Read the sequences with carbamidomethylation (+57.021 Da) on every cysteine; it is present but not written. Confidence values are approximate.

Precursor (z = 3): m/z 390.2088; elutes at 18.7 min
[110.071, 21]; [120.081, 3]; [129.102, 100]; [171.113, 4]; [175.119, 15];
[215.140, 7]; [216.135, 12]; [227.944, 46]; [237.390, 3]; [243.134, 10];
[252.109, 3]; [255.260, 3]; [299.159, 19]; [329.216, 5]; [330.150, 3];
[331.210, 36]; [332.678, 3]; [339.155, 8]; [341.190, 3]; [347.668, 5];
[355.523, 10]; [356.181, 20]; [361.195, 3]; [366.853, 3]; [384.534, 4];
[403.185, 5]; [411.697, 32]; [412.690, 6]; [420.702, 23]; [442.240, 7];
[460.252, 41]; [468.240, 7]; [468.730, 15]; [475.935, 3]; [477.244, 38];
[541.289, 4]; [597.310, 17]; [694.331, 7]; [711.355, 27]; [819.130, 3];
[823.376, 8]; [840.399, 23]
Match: SKIENHEGVR
Certainty: 99%
Close rivals: none found
Molecular formula: C48H81N17O17
Calculated monoisotopic mass: 1167.5996 Da
Intensity explained: 66%
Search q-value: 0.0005
Observed mass: 1167.605 Da
Order not fixed by the main ion series: G8-V9
Ions assigned: 175.119 [y1] | 331.210 [y3] | 460.252 [y4] | 597.310 [y5] | 299.159 [y5 2+] | 711.355 [y6] | 356.181 [y6 2+] | 840.399 [y7] | 420.702 [y7 2+] | 477.244 [y8 2+] | 541.289 [y9 2+] | 361.195 [y9 3+] | 216.135 [b2] | 329.216 [b3] | 442.240 [y4-H2O] | 694.331 [y6-NH3] | 347.668 [y6-NH3 2+] | 823.376 [y7-NH3] | 411.697 [y7-H2O 2+] | 468.240 [y8-H2O 2+] | 468.730 [y8-NH3 2+] | 384.534 [prec-NH3 3+] | 215.140 [int(IE-CO)] | 243.134 [int(IE)] | 252.109 [int(NH)] | 110.071 [H immonium]

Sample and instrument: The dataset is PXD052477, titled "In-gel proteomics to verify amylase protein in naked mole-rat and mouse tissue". The study covers Mus musculus and Heterocephalus glaber. The sample: extract: in-gel tryptic digest. Peptides were produced with trypsin as the protease. Instrument: Orbitrap Exploris 480 (fragmentation by HCD).